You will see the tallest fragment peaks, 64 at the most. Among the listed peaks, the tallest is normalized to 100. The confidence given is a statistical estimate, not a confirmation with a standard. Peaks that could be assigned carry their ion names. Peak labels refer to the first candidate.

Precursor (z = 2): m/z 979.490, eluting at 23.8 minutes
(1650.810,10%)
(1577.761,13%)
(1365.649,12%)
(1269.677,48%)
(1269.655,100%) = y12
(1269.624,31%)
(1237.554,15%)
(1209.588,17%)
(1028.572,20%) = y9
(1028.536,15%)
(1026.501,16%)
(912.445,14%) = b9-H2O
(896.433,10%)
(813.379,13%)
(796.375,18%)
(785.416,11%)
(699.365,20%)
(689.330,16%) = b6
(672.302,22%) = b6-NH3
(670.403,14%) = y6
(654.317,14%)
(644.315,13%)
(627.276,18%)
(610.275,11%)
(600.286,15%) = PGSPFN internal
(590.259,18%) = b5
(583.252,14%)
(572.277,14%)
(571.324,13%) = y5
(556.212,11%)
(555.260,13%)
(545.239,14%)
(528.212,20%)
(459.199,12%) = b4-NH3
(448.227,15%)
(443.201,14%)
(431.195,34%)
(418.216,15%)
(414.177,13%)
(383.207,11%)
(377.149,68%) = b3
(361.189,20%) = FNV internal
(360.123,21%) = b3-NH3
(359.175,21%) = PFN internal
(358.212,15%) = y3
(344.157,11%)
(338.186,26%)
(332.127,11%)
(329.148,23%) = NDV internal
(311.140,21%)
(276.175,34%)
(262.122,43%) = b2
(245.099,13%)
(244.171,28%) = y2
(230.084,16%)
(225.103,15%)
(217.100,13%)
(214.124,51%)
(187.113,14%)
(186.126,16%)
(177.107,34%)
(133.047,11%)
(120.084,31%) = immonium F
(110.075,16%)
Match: FNDVNVPGSPFNVNVNPK (90%)
Share of listed intensity explained: 39%
Backbone bonds with an ion: 9 of 17
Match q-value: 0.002
Observed mass: 1956.965 Da
Residues whose order the peaks leave open: F1-N2, V4-N5, P7-S9, P10-N12, N14-V15, P17-K18

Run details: The sample under study is from Schistosoma haematobium. Adult/egg ES from 72 h serum-free Basch culture, tegument by freeze/thaw/vortex, SEA by urea/SDS lysis; OFFGEL fractionation (24 fractions) or in-solution trypsin digest; C18 nanoLC, TripleTOF 5600 DDA (IDA, top 20). Recorded for this sample: run type: fraction series; strain: Egyptian strain; extract: OFFGEL fraction, trypsin digest; fraction: 8. Protease used: trypsin. Instrument of acquisition: TripleTOF 5600.